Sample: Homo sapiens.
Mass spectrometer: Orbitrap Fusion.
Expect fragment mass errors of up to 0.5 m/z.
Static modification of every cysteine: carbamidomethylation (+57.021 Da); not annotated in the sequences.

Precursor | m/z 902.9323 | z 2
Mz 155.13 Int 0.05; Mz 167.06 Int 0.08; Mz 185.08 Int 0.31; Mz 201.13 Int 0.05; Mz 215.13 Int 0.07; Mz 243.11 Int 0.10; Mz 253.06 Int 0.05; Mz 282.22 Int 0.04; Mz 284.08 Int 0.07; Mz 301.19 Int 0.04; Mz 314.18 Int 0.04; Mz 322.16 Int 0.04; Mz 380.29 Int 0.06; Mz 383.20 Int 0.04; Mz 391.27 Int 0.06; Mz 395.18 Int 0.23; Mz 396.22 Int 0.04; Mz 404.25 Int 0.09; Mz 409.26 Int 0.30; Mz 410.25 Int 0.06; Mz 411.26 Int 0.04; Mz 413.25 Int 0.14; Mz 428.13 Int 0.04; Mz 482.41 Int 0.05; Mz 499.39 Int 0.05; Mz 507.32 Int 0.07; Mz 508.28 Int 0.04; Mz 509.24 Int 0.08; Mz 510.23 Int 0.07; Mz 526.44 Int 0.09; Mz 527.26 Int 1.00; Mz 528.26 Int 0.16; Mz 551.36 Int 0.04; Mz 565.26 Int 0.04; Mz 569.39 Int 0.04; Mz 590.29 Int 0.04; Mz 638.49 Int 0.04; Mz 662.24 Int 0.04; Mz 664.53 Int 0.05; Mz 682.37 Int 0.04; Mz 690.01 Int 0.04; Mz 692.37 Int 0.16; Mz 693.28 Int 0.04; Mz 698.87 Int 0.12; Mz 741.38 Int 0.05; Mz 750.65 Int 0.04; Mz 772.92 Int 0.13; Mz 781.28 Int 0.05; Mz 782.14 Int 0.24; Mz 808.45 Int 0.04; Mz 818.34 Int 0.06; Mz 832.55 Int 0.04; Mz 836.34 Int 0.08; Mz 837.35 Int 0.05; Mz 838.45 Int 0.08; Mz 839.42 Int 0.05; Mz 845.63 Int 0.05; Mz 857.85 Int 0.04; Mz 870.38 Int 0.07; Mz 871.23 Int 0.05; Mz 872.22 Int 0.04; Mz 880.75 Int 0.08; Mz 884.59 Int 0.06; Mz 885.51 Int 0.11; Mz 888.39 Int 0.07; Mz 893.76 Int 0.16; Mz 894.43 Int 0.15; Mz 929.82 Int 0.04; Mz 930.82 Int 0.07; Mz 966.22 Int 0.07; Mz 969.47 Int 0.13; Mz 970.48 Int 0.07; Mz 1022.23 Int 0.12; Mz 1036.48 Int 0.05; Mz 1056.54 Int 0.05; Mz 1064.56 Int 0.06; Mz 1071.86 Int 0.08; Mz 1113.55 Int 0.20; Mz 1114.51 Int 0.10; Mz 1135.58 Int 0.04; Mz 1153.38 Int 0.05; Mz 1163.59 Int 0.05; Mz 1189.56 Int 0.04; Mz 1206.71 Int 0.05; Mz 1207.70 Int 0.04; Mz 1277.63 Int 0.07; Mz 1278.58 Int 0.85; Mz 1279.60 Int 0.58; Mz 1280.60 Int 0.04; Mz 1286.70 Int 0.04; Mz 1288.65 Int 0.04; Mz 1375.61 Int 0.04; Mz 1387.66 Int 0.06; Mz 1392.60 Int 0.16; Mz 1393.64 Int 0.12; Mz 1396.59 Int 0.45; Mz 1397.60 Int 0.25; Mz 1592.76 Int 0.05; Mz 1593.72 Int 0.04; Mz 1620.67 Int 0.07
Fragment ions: y1 at 185.08; y3 at 413.25; y4 at 527.26; y6 at 741.38; y8 at 969.47; y9 at 1056.54; y10 at 1113.55; y13 at 1396.59; y13++ at 698.87; y14++ at 782.14; b2 at 243.11; b3 at 409.26; b6 at 692.37; b8 at 836.34; b10 at 1064.56; b11 at 1163.59; b12 at 1278.58; b13 at 1392.60; b15 at 1620.67; y1-H2O at 167.06; y3-H2O at 395.18; y4-H2O at 509.24; y14-H2O++ at 772.92; b3-H2O at 391.27; b8-H2O at 818.34; b13-NH3 at 1375.61; a2 at 215.13; a8 at 808.45; a10 at 1036.48; a11 at 1135.58; a15 at 1592.76; parent-H2O++ at 893.76; b3 isotope at 410.25; y4 isotope at 528.26; b6 isotope at 693.28; b8 isotope at 837.35; y8 isotope at 970.48; y10 isotope at 1114.51; b12 isotope at 1279.60; b13 isotope at 1393.64; y13 isotope at 1397.60
Leading candidate: IER(+10.01)PGEGSPMVDNPMR(+10.01)
Certainty: almost certain
Monoisotopic mass: 1803.8511 Da | Bonds covered: 10 of 15 | Measured neutral mass: 1803.850 Da